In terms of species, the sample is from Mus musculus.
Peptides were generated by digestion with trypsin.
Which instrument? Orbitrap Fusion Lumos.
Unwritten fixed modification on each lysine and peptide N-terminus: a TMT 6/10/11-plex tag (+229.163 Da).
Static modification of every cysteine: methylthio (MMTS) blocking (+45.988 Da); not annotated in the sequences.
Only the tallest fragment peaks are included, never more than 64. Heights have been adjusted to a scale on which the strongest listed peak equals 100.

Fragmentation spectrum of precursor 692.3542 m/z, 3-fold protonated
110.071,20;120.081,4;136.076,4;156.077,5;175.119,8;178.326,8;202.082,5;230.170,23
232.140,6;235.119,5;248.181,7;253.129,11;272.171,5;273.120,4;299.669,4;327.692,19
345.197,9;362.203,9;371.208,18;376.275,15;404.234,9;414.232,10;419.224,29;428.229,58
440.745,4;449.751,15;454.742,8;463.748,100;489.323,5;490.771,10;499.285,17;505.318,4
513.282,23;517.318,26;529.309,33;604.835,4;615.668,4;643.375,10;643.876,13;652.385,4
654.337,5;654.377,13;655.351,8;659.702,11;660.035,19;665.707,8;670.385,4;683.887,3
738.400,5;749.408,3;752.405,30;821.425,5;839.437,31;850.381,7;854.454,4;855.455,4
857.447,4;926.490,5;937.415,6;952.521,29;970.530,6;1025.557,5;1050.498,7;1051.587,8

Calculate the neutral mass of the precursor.
The neutral mass is 2074.041 Da, from (m/z − 1.00728) × 3.

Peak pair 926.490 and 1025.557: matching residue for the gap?
Difference 99.067, in line with valine (V) (residue mass 99.068).

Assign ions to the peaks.
110.071	H immonium
175.119	y1
202.082	int(SN)
230.170	whole tag
232.140	y2
273.120	int(SNA)
299.669	y6-H3PO4^2
327.692	b4^2
362.203	b5-H2O^2
371.208	b5^2
404.234	b2
419.224	b6-H2O^2
428.229	b6^2
454.742	b7-H2O^2
463.748	b7^2
489.323	a3
513.282	b8^2
517.318	b3
529.309	y5
654.377	b4
655.351	y7-H3PO4
752.405	y8-H3PO4
839.437	y9-H3PO4
850.381	y8
855.455	b6
926.490	b7
937.415	y9
952.521	y10-H3PO4
1025.557	b8
1050.498	y10
1051.587	y11-H3PO4

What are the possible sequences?
SSLHSNAVISPGS(+79.97)PSLGR, 0.99

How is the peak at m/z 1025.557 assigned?
mz=1025.557; ion=b8; description=the first 8 residues (SSLHSNAV), charge 1+

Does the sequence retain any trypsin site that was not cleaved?
The peptide contains none.